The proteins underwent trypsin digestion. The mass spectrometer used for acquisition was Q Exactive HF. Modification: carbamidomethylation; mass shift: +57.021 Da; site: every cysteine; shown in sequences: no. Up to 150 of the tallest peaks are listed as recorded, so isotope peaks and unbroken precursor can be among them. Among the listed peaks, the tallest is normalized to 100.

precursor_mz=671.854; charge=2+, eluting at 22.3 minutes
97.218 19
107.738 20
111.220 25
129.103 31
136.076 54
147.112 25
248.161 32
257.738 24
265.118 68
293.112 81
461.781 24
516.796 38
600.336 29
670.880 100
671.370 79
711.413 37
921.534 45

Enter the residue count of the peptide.
Its length is 11 residues.

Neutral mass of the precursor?
Take the m/z, subtract 1.00728, multiply what remains by 2, and you get 1341.693 Da.

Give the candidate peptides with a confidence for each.
YEEPIHQVVTK - very high, 99%

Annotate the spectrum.
147.112: y1
248.161: y2
711.413: y6
293.112: b2
129.103: y1-H2O
516.796: y9-H2O^2
265.118: a2
136.076: immonium Y

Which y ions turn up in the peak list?
y1, y2 and y6.